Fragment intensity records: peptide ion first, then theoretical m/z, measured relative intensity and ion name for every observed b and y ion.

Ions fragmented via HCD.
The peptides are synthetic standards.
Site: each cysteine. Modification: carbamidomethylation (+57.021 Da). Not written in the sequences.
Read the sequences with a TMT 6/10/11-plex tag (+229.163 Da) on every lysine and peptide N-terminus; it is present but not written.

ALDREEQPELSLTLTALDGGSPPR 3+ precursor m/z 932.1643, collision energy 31
369.224|20 (y3),
472.256|20 (b6++),
536.285|20 (b7++),
570.299|100 (y6),
649.333|60 (b9++),
685.326|20 (y7),
705.875|40 (b10++),
749.391|60 (b11++),
798.410|40 (y8),
805.933|40 (b12++),
856.457|80 (b13++),
869.448|40 (y9),
912.999|40 (b14++),
963.523|40 (b15++),
970.495|80 (y10),
999.041|20 (b16++),
1083.579|40 (y11),
1113.097|80 (b18++),
1133.587|20 (y21++),
1184.627|60 (y12),
1213.634|20 (b21++),
1297.711|20 (y13),
1384.743|20 (y14)

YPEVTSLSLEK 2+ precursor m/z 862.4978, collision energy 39
376.276|68 (y1),
393.234|100 (b1),
490.286|6 (b2),
505.318|32 (y2),
618.402|19 (y3),
619.329|48 (b3),
705.434|37 (y4),
718.397|17 (b4),
818.518|12 (y5),
819.445|12 (b5),
905.551|16 (y6),
906.477|13 (b6),
1006.598|14 (y7),
1019.561|6 (b7),
1105.667|6 (y8),
1106.593|6 (b8),
1219.677|1 (b9),
1234.709|2 (y9),
1331.762|16 (y10),
1348.720|1 (b10)

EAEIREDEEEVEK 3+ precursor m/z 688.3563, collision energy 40
253.163|13 (y2++),
359.213|31 (b1),
376.276|55 (y1),
414.742|13 (b5++),
430.250|29 (b2),
479.264|6 (b6++),
505.318|52 (y2),
536.777|63 (b7++),
559.292|100 (b3),
601.299|11 (b8++),
604.387|33 (y3),
665.820|17 (b9++),
672.377|30 (b4),
696.346|3 (y9++),
730.341|31 (b10++),
733.429|22 (y4),
752.888|26 (y10++),
779.875|9 (b11++),
817.410|3 (y11++),
828.478|2 (b5),
844.397|12 (b12++),
852.928|13 (y12++),
862.472|13 (y5),
957.520|1 (b6),
991.515|15 (y6),
1072.547|7 (b7),
1106.542|6 (y7),
1201.590|3 (b8),
1235.584|5 (y8),
1330.632|5 (b9),
1459.675|6 (b10),
1687.786|2 (b12)

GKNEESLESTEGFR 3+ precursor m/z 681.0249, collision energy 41
175.119|100 (y1),
287.192|11 (b1),
322.187|8 (y2),
322.728|7 (b2++),
379.209|100 (y3),
379.750|18 (b3++),
444.271|41 (b4++),
508.251|12 (y4),
508.792|76 (b5++),
552.308|95 (b6++),
608.851|46 (b7++),
644.450|1 (b2),
673.372|73 (b8++),
696.331|63 (y6),
716.888|28 (b9++),
767.412|6 (b10++),
825.374|26 (y7),
831.933|6 (b11++),
860.444|13 (b12++),
877.942|3 (y13++),
887.535|4 (b4),
938.458|16 (y8),
1016.578|6 (b5),
1025.490|33 (y9),
1103.610|5 (b6),
1154.532|17 (y10),
1216.694|1 (b7),
1283.575|7 (y11),
1345.736|2 (b8),
1397.618|9 (y12)

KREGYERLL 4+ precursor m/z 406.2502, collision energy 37
132.102|36 (y1),
245.186|13 (y2),
248.515|33 (b2+++),
291.529|9 (b3+++),
294.218|36 (b1++),
310.536|18 (b4+++),
347.200|7 (y5++),
364.890|16 (b5+++),
372.268|5 (b2++),
401.287|53 (y3),
407.905|78 (b6+++),
436.790|5 (b3++),
459.938|11 (b7+++),
518.283|11 (y8++),
530.330|100 (y4),
546.832|5 (b5++),
611.353|51 (b6++),
693.393|25 (y5),
750.414|29 (y6),
879.457|13 (y7)

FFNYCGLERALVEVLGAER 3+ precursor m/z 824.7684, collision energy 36
175.119|100 (y1),
377.239|34 (b1),
432.220|13 (y4),
524.307|19 (b2),
545.304|12 (y5),
606.857|26 (y11++),
638.350|32 (b3),
644.373|31 (y6),
708.850|21 (b9++),
773.415|47 (y7),
800.911|25 (b11++),
801.413|32 (b4),
850.445|21 (b12++),
872.484|33 (y8),
914.966|94 (b13++),
961.444|18 (b5),
964.501|33 (b14++),
974.999|21 (y17++),
985.568|33 (y9),
1018.465|27 (b6),
1021.043|14 (b15++),
1048.533|53 (y18++),
1049.553|50 (b16++),
1056.605|38 (y10),
1085.072|15 (b17++),
1131.549|16 (b7),
1149.593|29 (b18++),
1260.592|20 (b8)

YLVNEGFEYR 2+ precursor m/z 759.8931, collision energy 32
175.119|64 (y1),
338.182|100 (y2),
393.234|57 (b1),
506.318|50 (b2),
605.386|36 (b3),
671.315|50 (y5),
719.429|29 (b4),
800.357|7 (y6),
848.472|29 (b5),
905.493|36 (b6),
914.400|29 (y7),
1013.469|36 (y8),
1052.561|29 (b7),
1126.553|43 (y9),
1181.604|50 (b8),
1344.667|21 (b9)

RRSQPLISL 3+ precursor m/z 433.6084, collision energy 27
132.102|49 (y1),
219.134|74 (y2),
332.218|1 (y3),
379.235|7 (b4++),
427.762|5 (b5++),
484.304|83 (b6++),
540.846|100 (b7++),
542.355|11 (y5),
584.362|53 (b8++)

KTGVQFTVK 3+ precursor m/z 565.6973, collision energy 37
294.218|7 (b1++),
344.742|9 (b2++),
373.252|33 (b3++),
376.276|59 (y1),
422.786|41 (b4++),
475.344|38 (y2),
486.816|100 (b5++),
560.350|67 (b6++),
576.392|52 (y3),
587.428|8 (b1),
610.874|34 (b7++),
660.408|10 (b8++),
723.460|33 (y4),
745.497|6 (b3),
844.566|9 (b4),
851.519|14 (y5),
950.587|2 (y6),
972.624|8 (b5),
1007.609|4 (y7),
1108.656|6 (y8),
1119.693|3 (b6),
1220.740|3 (b7),
1319.809|2 (b8)

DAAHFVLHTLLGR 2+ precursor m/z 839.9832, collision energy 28
175.119|27 (y1),
232.140|24 (y2),
345.197|82 (b1),
416.234|69 (b2),
487.271|100 (b3),
559.356|20 (y5),
596.851|18 (y10++),
624.330|74 (b4),
667.888|67 (y12++),
696.415|56 (y6),
724.417|49 (b11++),
752.927|16 (b12++),
771.399|55 (b5),
809.499|75 (y7),
870.467|44 (b6),
908.568|86 (y8),
983.551|48 (b7),
1055.636|90 (y9),
1192.695|84 (y10),
1263.732|39 (y11),
1334.769|67 (y12),
1447.826|18 (b11)

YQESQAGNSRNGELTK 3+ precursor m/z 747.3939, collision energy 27
376.276|100 (y1),
393.234|58 (b1),
477.323|67 (y2),
521.292|50 (b2),
523.811|8 (y7++),
567.327|17 (y8++),
590.407|58 (y3),
624.349|17 (y9++),
650.335|67 (b3),
652.860|17 (y10++),
675.834|25 (b10++),
688.378|25 (y11++),
732.855|17 (b11++),
737.367|42 (b4),
776.472|42 (y5),
795.924|75 (y13++),
825.887|50 (b13++),
860.445|42 (y14++),
865.425|42 (b5),
882.429|25 (b14++),
890.514|42 (y6),
924.474|75 (y15++),
932.953|25 (b15++),
936.462|42 (b6),
993.484|25 (b7),
1107.527|25 (b8)